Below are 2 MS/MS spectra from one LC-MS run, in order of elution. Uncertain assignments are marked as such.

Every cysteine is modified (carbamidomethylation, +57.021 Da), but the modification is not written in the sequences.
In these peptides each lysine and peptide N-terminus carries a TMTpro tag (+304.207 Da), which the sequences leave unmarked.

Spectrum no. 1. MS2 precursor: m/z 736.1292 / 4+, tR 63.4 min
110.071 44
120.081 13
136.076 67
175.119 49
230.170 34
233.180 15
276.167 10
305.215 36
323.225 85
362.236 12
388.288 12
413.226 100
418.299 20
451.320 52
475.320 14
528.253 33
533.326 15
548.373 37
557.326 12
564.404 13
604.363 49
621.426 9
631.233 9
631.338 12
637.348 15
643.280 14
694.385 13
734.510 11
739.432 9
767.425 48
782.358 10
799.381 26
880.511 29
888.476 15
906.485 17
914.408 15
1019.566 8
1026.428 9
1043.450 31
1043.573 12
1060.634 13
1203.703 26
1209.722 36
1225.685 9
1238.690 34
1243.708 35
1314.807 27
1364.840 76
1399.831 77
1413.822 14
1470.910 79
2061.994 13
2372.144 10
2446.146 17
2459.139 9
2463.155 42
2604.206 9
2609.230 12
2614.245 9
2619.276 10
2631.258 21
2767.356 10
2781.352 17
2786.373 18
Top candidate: not identified

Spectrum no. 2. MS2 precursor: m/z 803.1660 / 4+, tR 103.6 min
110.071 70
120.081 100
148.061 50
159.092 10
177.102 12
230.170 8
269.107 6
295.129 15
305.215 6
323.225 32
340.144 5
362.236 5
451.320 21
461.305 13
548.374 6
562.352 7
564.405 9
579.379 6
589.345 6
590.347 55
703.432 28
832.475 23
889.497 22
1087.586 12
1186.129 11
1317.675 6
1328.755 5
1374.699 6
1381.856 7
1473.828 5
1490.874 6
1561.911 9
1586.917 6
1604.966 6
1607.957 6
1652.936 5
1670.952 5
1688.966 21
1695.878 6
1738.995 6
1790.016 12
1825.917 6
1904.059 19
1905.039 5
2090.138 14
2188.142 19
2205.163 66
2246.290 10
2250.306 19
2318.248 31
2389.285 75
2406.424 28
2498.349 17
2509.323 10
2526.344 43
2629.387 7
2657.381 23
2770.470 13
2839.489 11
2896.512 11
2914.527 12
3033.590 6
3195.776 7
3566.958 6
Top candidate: unknown

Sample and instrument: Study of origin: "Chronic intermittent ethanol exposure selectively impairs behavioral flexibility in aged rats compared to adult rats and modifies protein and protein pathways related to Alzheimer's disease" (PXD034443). The sample was obtained from Rattus norvegicus. Sample details: material: hippocampus; time: young adult (8 weeks old at start); tmt mix: ethanol gavage and water gavage rats; fraction: 6. Digest: trypsin. Instrument = Q Exactive HF.